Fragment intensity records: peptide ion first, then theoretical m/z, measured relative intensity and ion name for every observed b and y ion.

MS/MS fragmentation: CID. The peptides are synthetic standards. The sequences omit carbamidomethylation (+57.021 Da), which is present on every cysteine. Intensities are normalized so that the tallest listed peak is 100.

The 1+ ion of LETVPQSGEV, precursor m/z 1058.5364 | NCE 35
344.182 <1>[b3] 391.182 <1>[y4] 443.250 <1>[b4] 519.241 <1>[y5] 540.303 <1>[b5] 616.294 <100>[y6] 668.361 <2>[b6] 715.362 <4>[y7] 755.393 <2>[b7] 812.415 <2>[b8]
816.410 <3>[y8] 941.457 <10>[b9] 945.452 <1>[y9]

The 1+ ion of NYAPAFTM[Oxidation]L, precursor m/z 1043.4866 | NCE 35
349.151 <1>[b3] 380.185 <3>[y3] 446.203 <1>[b4] 517.241 <1>[b5] 527.253 <4>[y4] 598.291 <1>[y5] 664.309 <8>[b6] 695.343 <100>[y6] 765.357 <5>[b7] 766.380 <28>[y7]
912.392 <7>[b8] 929.444 <2>[y8]

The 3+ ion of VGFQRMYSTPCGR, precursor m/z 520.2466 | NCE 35
157.097 <3>[b2] 175.119 <2>[y1] 232.140 <2>[y2] 245.116 <23>[y4(2+)] 295.639 <8>[y5(2+)] 304.166 <2>[b3] 339.155 <2>[y6(2+)] 360.187 <7>[b6(2+)] 392.171 <10>[y3] 420.687 <2>[y7(2+)]
432.224 <5>[b4] 441.718 <32>[b7(2+)] 485.234 <11>[b8(2+)] 486.207 <3>[y8(2+)] 489.224 <100>[y4] 535.758 <15>[b9(2+)] 564.258 <9>[y9(2+)] 584.284 <1>[b10(2+)] 588.325 <2>[b5] 590.271 <14>[y5]
628.287 <18>[y10(2+)] 664.300 <6>[b11(2+)] 677.304 <36>[y6] 692.810 <4>[b12(2+)] 701.821 <47>[y11(2+)] 719.366 <3>[b6] 730.332 <68>[y12(2+)] 840.367 <7>[y7] 882.429 <9>[b7] 969.461 <3>[b8]
971.407 <3>[y8] 1070.509 <6>[b9] 1167.562 <1>[b10]

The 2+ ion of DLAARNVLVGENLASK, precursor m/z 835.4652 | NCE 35
234.145 <1>[y2] 300.155 <2>[b3] 305.182 <6>[y3] 371.193 <3>[b4] 409.224 <1>[y8(2+)] 418.266 <15>[y4] 427.248 <1>[b8(2+)] 465.766 <1>[y9(2+)] 505.293 <1>[b10(2+)] 515.301 <4>[y10(2+)]
527.294 <8>[b5] 532.309 <16>[y5] 569.814 <4>[b11(2+)] 572.322 <3>[y11(2+)] 626.836 <8>[b12(2+)] 641.337 <4>[b6] 650.373 <3>[y12(2+)] 661.352 <7>[y6] 683.378 <29>[b13(2+)] 685.891 <5>[y13(2+)]
718.373 <68>[y7] 721.410 <20>[y14(2+)] 740.405 <21>[b7] 762.412 <5>[b15(2+)] 777.952 <100>[y15(2+)] 817.441 <81>[y8] 853.489 <40>[b8] 930.525 <18>[y9] 952.557 <93>[b9] 1009.579 <10>[b10]
1029.594 <3>[y10] 1138.621 <34>[b11] 1143.637 <7>[y11] 1252.664 <20>[b12] 1299.738 <2>[y12] 1365.749 <24>[b13] 1436.786 <34>[b14] 1441.812 <1>[y14] 1523.818 <14>[b15]

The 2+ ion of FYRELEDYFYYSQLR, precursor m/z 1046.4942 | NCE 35
311.139 <1>[b2] 416.262 <1>[y3] 467.240 <4>[b3] 477.222 <1>[b7(2+)] 488.748 <1>[y7(2+)] 503.294 <4>[y4] 570.280 <1>[y8(2+)] 596.283 <4>[b4] 632.288 <2>[b9(2+)] 666.357 <4>[y5]
692.314 <1>[y10(2+)] 709.367 <3>[b5] 795.351 <1>[b11(2+)] 813.378 <1>[y12(2+)] 829.420 <7>[y6] 838.409 <15>[b6] 891.428 <6>[y13(2+)] 953.436 <99>[b7] 959.438 <3>[b14(2+)] 972.960 <1>[y14(2+)]
976.489 <9>[y7] 1116.500 <4>[b8] 1139.552 <100>[y8] 1254.579 <19>[y9] 1263.568 <5>[b9] 1383.622 <8>[y10] 1426.631 <5>[b10] 1496.706 <6>[y11] 1589.695 <6>[b11] 1625.748 <6>[y12]
1676.727 <2>[b12] 1804.785 <2>[b13] 1917.869 <4>[b14]

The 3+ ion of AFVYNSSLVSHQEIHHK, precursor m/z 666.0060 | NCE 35
211.119 <1>[y3(2+)] 219.113 <11>[b2] 267.661 <1>[y4(2+)] 284.172 <1>[y2] 318.181 <8>[b3] 396.212 <1>[y6(2+)] 464.741 <1>[y7(2+)] 481.245 <2>[b4] 508.257 <3>[y8(2+)] 534.315 <1>[y4]
557.791 <3>[y9(2+)] 595.287 <1>[b5] 603.301 <3>[b11(2+)] 614.333 <1>[y10(2+)] 682.320 <1>[b6] 701.365 <9>[y12(2+)] 758.387 <21>[y13(2+)] 769.352 <1>[b7] 788.394 <1>[b14(2+)] 791.416 <2>[y6]
839.918 <85>[y14(2+)] 856.923 <2>[b15(2+)] 889.453 <100>[y15(2+)] 925.453 <2>[b16(2+)] 928.475 <1>[y7] 962.987 <3>[y16(2+)] 981.504 <1>[b9] 1015.507 <1>[y8] 1114.575 <2>[y9] 1205.595 <1>[b11]
1462.696 <1>[b13]

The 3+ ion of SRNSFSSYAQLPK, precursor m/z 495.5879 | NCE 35
147.113 <1>[y1] 179.128 <1>[y3(2+)] 223.111 <3>[b4(2+)] 243.158 <2>[y4(2+)] 244.140 <25>[b2] 244.166 <25>[y2] 278.676 <5>[y5(2+)] 296.646 <12>[b5(2+)] 340.162 <20>[b6(2+)] 357.250 <18>[y3]
358.183 <4>[b3] 360.208 <26>[y6(2+)] 383.678 <17>[b7(2+)] 403.724 <44>[y7(2+)] 445.215 <6>[b4] 447.240 <74>[y8(2+)] 465.209 <65>[b8(2+)] 485.308 <35>[y4] 556.345 <100>[y5] 564.757 <15>[b10(2+)]
592.284 <28>[b5] 621.299 <58>[b11(2+)] 621.312 <58>[y11(2+)] 669.826 <8>[b12(2+)] 679.316 <25>[b6] 699.362 <1>[y12(2+)] 719.409 <41>[y6] 766.348 <17>[b7] 806.441 <23>[y7] 893.473 <19>[y8]
929.411 <2>[b8] 1000.448 <1>[b9] 1128.507 <1>[b10]